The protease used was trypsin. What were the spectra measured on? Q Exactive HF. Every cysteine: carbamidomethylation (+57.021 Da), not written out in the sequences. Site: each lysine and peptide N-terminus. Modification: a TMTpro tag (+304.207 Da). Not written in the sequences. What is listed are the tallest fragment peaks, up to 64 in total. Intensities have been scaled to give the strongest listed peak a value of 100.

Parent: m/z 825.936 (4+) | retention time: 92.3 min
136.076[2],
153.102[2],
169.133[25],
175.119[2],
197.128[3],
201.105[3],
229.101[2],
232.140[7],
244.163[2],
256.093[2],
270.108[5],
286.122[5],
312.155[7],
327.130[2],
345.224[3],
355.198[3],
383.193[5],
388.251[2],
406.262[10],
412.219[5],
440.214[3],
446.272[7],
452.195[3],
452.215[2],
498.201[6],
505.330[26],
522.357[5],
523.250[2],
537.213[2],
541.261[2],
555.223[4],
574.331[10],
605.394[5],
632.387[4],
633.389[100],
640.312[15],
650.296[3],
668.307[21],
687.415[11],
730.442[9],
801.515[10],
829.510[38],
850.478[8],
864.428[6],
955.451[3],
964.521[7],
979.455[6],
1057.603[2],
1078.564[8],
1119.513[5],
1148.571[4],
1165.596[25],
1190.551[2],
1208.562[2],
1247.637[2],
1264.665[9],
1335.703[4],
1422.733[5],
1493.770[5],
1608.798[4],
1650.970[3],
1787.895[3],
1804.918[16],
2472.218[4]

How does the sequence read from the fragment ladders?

The precursor's neutral mass is 3299.715 Da, given m/z 825.936 and charge 4+.

y series | from C-terminus | start H2O + H+ (19.018):
y1 175.119: +156.101 = R
y2 232.140: +57.021 = G
y3 345.224: +113.084 = L/I
y4 446.272: +101.048 = T
y5 574.331: +128.059 = Q
y6 687.415: +113.084 = L/I
y7 850.478: +163.063 = Y
y8 964.521: +114.043 = N
y9 1078.564: +114.043 = N
y10 1165.596: +87.032 = S
y11 1264.665: +99.069 = V
y12 1335.703: +71.038 = A
y13 1422.733: +87.030 = S
y14 1493.770: +71.037 = A
y15 1608.798: +115.028 = D
y17 1804.918: +196.120 = a mass that would fit P + V
y(n) 2472.218: +667.300 = an unresolved gap
Going from the last y ion to the whole peptide (MH+): 828.50 = an unresolved gap

Series: b; read from: N-terminus; start: a proton (1.007):
b1 406.262: +405.255 = T with the terminal +304.21
b2 505.330: +99.068 = V
b3 633.389: +128.059 = Q
b4 730.442: +97.053 = P
b5 829.510: +99.068 = V
b7 1057.603: +228.093 = a mass that would fit D + L/I, or E + V, or M + P, or N + N

Across the two ladders, b 1057.603 to the complement of y 1804.918: 439.21 = an unresolved gap

What the steps support is TVQPV{228.093}{439.21}{196.120}DASAVSNNYLQTLGR; they leave the rest open. Leu and Ile weigh the same, so both are written L.

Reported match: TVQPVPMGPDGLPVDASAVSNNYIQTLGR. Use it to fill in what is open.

The gap of 228.093 is PM, calculated 228.093.
The gap of 439.21 is GPDGL, calculated 439.207.
The gap of 196.120 is PV, calculated 196.121.
The peptide's calculated mass is 3299.714 Da.

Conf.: near certain
Peak annotations: 633.39 b3 | 829.51 b5 | 505.33 b2 | 1165.60 y10 | 169.13 internal PV-CO | 1804.92 y17 | 687.42 y6 | 574.33 y5 | 406.26 b1 | 801.52 a5 | 730.44 b4 | 1264.67 y11 | 1078.56 y9 | 850.48 y7 | 312.16 internal PVD | 232.14 y2 | 964.52 y8 | 446.27 y4 | 498.20 internal PMGPD | 1493.77 y14 | 286.12 internal PMG | 270.11 internal GPD | 605.39 a3 | 1422.73 y13 | 383.19 internal PDGL | 1148.57 y10-NH3 | 1335.70 y12 | 2472.22 y24 | 555.22 internal PMGPDG | 1608.80 y15 | 201.11 internal PM-CO | 1787.90 y17-NH3 | 197.13 internal PV | 345.22 y3 | 175.12 y1 | 229.10 internal PM | 327.13 internal GPDG | 1057.60 b7 | 1247.64 y11-NH3 | 541.26 internal PVDASA | 136.08 immonium Y